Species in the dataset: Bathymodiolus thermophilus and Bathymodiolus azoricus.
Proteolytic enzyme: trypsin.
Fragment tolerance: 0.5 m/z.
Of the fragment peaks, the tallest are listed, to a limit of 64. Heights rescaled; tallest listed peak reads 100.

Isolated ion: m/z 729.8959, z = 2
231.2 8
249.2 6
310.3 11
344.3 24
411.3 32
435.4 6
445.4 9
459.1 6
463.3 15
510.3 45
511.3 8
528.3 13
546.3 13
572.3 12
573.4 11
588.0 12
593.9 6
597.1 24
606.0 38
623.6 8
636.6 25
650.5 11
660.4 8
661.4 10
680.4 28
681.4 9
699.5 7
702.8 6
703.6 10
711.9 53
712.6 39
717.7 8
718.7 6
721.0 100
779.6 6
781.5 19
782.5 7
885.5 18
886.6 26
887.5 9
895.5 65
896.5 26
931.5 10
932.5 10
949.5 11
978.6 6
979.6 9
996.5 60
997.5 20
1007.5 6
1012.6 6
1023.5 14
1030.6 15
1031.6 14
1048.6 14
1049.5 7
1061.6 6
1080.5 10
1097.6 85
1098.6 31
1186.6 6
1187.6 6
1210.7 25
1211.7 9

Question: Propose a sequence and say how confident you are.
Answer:
- FTITTNTGIVTYK (confident)

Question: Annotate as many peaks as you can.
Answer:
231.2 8 b2-H2O
249.2 6 b2
310.3 11 y2
344.3 24 b3-H2O
411.3 32 y3
435.4 6 a4
445.4 9 none
459.1 6 none
463.3 15 b4
510.3 45 y4
511.3 8 y4 M+1
528.3 13 none
546.3 13 b5-H2O
572.3 12 none
573.4 11 none
588.0 12 none
593.9 6 none
597.1 24 none
606.0 38 y11(2+)
623.6 8 y5
636.6 25 none
650.5 11 none
660.4 8 b6-H2O
661.4 10 b6-NH3
680.4 28 y6
681.4 9 y6 M+1
699.5 7 none
702.8 6 none
703.6 10 none
711.9 53 none
712.6 39 none
717.7 8 none
718.7 6 none
721.0 100 parent-H2O(2+)
779.6 6 b7
781.5 19 y7
782.5 7 y7 M+1
885.5 18 none
886.6 26 none
887.5 9 none
895.5 65 y8
896.5 26 y8 M+1
931.5 10 b9-H2O
932.5 10 b9-NH3
949.5 11 b9
978.6 6 y9-H2O
979.6 9 y9-NH3
996.5 60 y9
997.5 20 y9 M+1
1007.5 6 none
1012.6 6 none
1023.5 14 none
1030.6 15 b10-H2O
1031.6 14 none
1048.6 14 b10
1049.5 7 b10 M+1
1061.6 6 none
1080.5 10 y10-NH3
1097.6 85 y10
1098.6 31 y10 M+1
1186.6 6 none
1187.6 6 none
1210.7 25 y11
1211.7 9 y11 M+1

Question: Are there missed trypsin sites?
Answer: None were missed.

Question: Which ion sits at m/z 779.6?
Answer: Ion: b7. m/z: 779.6. Corresponds to the first 7 residues (FTITTNT), charge 1+.

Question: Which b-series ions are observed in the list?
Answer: b2, b4, b7, b9 and b10.